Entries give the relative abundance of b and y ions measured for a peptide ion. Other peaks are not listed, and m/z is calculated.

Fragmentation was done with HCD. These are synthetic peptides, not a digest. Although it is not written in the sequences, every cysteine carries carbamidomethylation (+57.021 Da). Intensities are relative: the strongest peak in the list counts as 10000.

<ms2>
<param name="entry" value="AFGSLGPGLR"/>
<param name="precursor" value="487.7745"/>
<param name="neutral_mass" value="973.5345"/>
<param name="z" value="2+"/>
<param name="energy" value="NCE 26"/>
<MZ>175.1190 219.1128 250.1530 276.1343 288.2030 306.6950 345.2245 350.2110 363.1663 378.7218 442.2773 452.2560 476.2504 499.2987 533.2719 612.3828 699.4148 756.4363 903.5047</MZ>
<int>240 2920 20 833 47 156 57 53 612 135 1790 735 252 5957 67 2269 1379 10000 162</int>
<ion>"y1" "b2" "y5^2" "b3" "y2" "y6^2" "y3" "y7^2" "b4" "y8^2" "y4" "y9^2" "b5" "y5" "b6" "y6" "y7" "y8" "y9"</ion>
</ms2>

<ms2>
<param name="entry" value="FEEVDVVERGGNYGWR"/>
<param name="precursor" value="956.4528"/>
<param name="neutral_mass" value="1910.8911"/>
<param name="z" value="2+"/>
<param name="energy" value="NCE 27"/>
<MZ>175.1190 277.1183 406.1609 483.2386 620.2562 646.8284 753.8760 809.3689 818.3931 818.3973 947.4357 965.4700 1737.7867</MZ>
<int>1681 556 809 1179 416 10000 2421 803 3821 3821 4121 659 891</int>
<ion>"y1" "b2" "b3" "y8^2" "b5" "y11^2" "y13^2" "y7" "b7" "y14^2" "b8" "y8" "b15"</ion>
</ms2>

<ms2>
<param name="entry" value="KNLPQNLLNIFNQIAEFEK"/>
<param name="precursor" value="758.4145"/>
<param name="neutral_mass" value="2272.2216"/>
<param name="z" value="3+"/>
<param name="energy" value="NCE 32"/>
<MZ>147.1128 276.1554 348.1954 356.2292 404.7374 423.2238 518.3009 552.2664 563.2824 574.8430 581.3406 623.3035 736.3876 769.4279 808.4676 864.4462 921.5516 959.5071 978.4891 1035.5946 1125.5575 1148.6786 1238.6416 1295.7471 1352.6844</MZ>
<int>3074 1691 2668 6167 2805 3298 2360 2617 525 2852 2108 9678 6660 600 6094 2976 3635 591 10000 6245 9370 2747 1584 599 1754</int>
<ion>"y1" "y2" "b6^2" "b3" "b7^2" "y3" "b9^2" "y4" "y9^2" "b10^2" "b5" "y5" "y6" "b13^2" "b7" "y7" "b8" "y16^2" "y8" "b9" "y9" "b10" "y10" "b11" "y11"</ion>
</ms2>

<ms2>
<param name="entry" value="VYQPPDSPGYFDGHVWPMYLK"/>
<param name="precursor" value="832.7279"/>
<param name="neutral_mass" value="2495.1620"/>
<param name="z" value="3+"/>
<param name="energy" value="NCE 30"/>
<MZ>147.1128 260.1969 263.1390 391.1976 423.2602 565.7944 651.3535 696.8421 806.8845 837.4327 855.4109 898.9269 936.5012 956.4404 1004.9667 1053.4932 1130.5815 1245.6085 1392.6769 1709.8145</MZ>
<int>954 1243 2214 1974 536 451 3889 174 217 1760 1832 906 738 147 1815 10000 575 220 208 190</int>
<ion>"y1" "y2" "b2" "b3" "y3" "y9^2" "y5" "y11^2" "y13^2" "y6" "y14^2" "y15^2" "y7" "y16^2" "y17^2" "y18^2" "y9" "y10" "y11" "y14"</ion>
</ms2>

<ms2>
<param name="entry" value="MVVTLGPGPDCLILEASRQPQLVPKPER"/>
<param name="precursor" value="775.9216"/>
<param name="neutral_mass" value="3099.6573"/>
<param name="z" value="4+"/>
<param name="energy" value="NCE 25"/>
<MZ>175.1190 231.1162 313.6847 330.1846 401.2143 431.2323 532.3166 544.3163 583.3320 601.3378 626.3621 717.9124 725.4304 753.4310 782.7581 801.7653 817.9523 834.1162 853.1234 874.4943 890.8181 924.5006 931.0363 957.5234 987.5784 1063.6259 1067.5938 1173.6335 1202.1443 1250.6707 1279.1814 1335.7234</MZ>
<int>205 2098 121 727 123 651 145 307 472 478 1021 290 191 423 676 504 651 8369 10000 1235 1223 803 681 383 252 162 566 375 517 427 269 126</int>
<ion>"y1" "b2" "y5^2" "b3" "y3" "b4" "y9^2" "b5" "y15^3" "b6" "y5" "y12^2" "y6" "y13^2" "y20^3" "y21^3" "y14^2" "y22^3" "y23^3" "y15^2" "y24^3" "y25^3" "y16^2" "y26^3" "y17^2" "y9" "y18^2" "y20^2" "y21^2" "y22^2" "y23^2" "y24^2"</ion>
</ms2>